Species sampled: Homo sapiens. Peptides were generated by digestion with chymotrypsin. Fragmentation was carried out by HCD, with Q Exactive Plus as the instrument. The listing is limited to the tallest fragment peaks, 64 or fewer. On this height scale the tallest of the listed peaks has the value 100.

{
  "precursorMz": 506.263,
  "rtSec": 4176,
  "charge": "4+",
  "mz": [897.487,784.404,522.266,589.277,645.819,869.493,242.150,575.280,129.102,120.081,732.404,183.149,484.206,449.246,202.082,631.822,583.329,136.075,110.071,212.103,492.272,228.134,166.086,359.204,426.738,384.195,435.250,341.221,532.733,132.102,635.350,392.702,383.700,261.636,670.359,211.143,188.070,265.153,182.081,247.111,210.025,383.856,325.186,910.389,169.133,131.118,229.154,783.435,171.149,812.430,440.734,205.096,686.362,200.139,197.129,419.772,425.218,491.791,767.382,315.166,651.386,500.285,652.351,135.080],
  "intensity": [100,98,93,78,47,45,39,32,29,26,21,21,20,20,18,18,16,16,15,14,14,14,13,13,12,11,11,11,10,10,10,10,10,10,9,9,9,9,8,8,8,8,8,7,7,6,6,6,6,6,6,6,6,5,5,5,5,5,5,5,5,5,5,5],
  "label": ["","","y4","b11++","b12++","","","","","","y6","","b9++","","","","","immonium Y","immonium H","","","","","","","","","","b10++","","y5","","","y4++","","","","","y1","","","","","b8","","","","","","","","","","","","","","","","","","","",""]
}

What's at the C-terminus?
Tyrosine, symbol Y.

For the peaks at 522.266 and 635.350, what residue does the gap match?
Spacing 113.084 -> leucine or isoleucine (L/I), residue mass 113.084.

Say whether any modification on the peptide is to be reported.
The answer is no.

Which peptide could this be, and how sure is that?
RHDGYGSHGPLLPLPSRY, near certain

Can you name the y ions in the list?
y1, y4, y5 and y6.

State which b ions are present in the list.
b8, b9, b10, b11 and b12.

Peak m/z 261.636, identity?
The ion y4++ accounts for m/z 261.636: the last 4 residues (PSRY), charge 2+.